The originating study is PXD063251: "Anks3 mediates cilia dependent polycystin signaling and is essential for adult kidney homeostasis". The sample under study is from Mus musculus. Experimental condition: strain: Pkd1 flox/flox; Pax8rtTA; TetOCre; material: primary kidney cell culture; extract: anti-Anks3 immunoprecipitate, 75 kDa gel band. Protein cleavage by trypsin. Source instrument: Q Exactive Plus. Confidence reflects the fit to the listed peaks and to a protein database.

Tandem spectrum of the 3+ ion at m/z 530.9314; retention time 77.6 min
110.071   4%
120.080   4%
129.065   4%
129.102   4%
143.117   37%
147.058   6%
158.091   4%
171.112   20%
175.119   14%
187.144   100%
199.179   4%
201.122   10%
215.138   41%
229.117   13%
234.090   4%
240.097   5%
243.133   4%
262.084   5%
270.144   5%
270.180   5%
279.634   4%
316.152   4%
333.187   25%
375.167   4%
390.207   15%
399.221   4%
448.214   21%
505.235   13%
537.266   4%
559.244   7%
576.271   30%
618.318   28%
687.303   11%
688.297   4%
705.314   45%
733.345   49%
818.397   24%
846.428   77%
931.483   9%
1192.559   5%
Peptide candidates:
#1 AVVESC[Propionamide]LLEQDSAR | 75%
#2 none of these | 25%
Measured neutral mass: 1589.772 Da
Interpreted peaks: 705.314 y6; 215.138 internal LE-CO; 143.117 a2; 576.271 y5; 333.187 y3; 818.397 y7; 448.214 y4; 171.112 b2; 175.119 y1; 229.117 internal VE; 687.303 y6-H2O; 201.122 internal VE-CO; 931.483 y8; 559.244 y5-NH3; 1192.559 y10; 270.180 b3; 262.084 internal SC[Propionamide]; 279.634 y5-H2O²⁺; 243.133 internal LE; 375.167 internal SC[Propionamide]L; 399.221 b4; 234.090 internal SC[Propionamide]-CO; 316.152 internal VES; 158.091 y1-NH3